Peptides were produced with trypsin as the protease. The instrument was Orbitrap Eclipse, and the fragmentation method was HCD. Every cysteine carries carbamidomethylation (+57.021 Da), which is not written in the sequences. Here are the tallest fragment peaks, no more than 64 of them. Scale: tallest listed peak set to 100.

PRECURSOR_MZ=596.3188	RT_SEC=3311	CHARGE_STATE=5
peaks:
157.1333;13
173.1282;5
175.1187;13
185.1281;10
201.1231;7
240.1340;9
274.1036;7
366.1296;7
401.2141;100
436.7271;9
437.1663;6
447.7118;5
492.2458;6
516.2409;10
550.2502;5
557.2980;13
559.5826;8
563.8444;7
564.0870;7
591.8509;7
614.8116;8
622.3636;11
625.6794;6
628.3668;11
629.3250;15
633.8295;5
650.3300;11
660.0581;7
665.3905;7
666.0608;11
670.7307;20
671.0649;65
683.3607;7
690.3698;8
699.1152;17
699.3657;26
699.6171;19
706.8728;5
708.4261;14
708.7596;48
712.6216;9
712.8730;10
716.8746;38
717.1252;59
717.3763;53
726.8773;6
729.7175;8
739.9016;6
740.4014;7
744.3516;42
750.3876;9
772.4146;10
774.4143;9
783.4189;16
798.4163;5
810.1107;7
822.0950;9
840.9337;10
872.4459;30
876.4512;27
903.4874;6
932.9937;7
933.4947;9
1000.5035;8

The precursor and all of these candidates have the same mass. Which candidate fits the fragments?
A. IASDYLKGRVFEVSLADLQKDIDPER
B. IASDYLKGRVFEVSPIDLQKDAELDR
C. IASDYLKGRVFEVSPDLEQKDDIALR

The answer is IASDYLKGRVFEVSLADLQKDIDPER, option A. Matched b and y ions by option: 22 for A, 11 for B and 11 for C.

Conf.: almost certain
Fragment ions:
ion	m/z
a2	157.1333
y1	175.1187
b2	185.1281
int. ASD	274.1036
int. SDY	366.1296
y3	401.2141
y7²⁺	436.7271
int. ASDY	437.1663
y8-NH3²⁺	492.2458
y4	516.2409
b5	550.2502
y9²⁺	557.2980
y10²⁺	614.8116
y5	629.3250
y11²⁺	650.3300
b12²⁺	690.3698
y12²⁺	706.8728
y19³⁺	729.7175
b13²⁺	739.9016
b13²⁺ M+1	740.4014
y6	744.3516
y13²⁺	750.3876
y20³⁺	772.4146
b14²⁺	783.4189
y21³⁺	810.1107
y7	872.4459
b17²⁺	932.9937
b17²⁺ M+1	933.4947
y8	1000.5035